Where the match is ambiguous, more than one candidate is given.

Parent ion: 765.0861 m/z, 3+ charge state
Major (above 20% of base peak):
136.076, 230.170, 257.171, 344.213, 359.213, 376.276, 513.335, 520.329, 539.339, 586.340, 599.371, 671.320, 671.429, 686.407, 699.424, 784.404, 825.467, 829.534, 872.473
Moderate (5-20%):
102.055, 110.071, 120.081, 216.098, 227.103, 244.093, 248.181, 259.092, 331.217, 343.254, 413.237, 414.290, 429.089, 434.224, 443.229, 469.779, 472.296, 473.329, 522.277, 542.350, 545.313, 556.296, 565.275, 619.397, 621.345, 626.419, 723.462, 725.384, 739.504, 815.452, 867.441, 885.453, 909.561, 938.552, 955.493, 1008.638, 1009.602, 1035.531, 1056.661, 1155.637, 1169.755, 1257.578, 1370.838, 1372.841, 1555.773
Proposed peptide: [TMT6plex]-LAQGPELAEDDADLLHK[TMT6plex] - very high, 99%
PTMs: a TMT 6/10/11-plex tag on the N-terminus and a TMT 6/10/11-plex tag on K17; Calculated monoisotopic mass: 2292.2367 Da; Matched intensity: 35%; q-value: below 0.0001; Taxon: Rattus norvegicus; Residues the ladder does not order: P5-E6, A8-D13
Fragment assignments: 102.055: immonium E | 110.071: immonium H | 230.170: tag ion | 257.171: y2²⁺ | 343.254: b1 | 376.276: y1 | 413.237: internal ADLL | 414.290: b2 | 513.335: y2 | 542.350: b3 | 599.371: b4 | 626.419: y3 | 739.504: y4 | 825.467: b6 | 938.552: b7

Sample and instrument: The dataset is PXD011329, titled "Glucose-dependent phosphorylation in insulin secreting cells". Sample organism: Rattus norvegicus. Conditions of this sample: strain: INS-1E; material: cell lysate; medium: Krebs-Ringer bicarbonate HEPES buffer; multiplexed conditions: high glucose 16.7 mM and low glucose 2.5 mM at 5, 30 and 60 min. Proteins were cut into peptides with trypsin. For these measurements the instrument was LTQ Orbitrap Elite.